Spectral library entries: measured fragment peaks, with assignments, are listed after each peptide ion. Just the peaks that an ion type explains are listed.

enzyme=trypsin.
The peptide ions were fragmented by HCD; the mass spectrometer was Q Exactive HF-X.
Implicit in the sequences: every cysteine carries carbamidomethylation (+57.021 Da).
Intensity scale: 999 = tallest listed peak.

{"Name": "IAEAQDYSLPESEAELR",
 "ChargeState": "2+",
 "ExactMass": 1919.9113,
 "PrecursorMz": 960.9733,
 "peaks": {"157.136": [83, "a2"], "185.131": [182, "b2"], "201.090": [71, "internal AE"], "272.127": [58, "internal AEA"], "288.206": [61, "y2"], "314.176": [142, "b3"], "315.134": [56, "internal AQD"], "385.214": [82, "b4"], "488.289": [61, "y4"], "628.298": [73, "b6"], "704.366": [78, "y6"], "930.465": [999, "y8"], "1043.550": [191, "y9"], "1130.583": [354, "y10"], "1293.651": [187, "y11"], "1408.676": [210, "y12"], "1536.734": [83, "y13"]}}
Match probability: 99%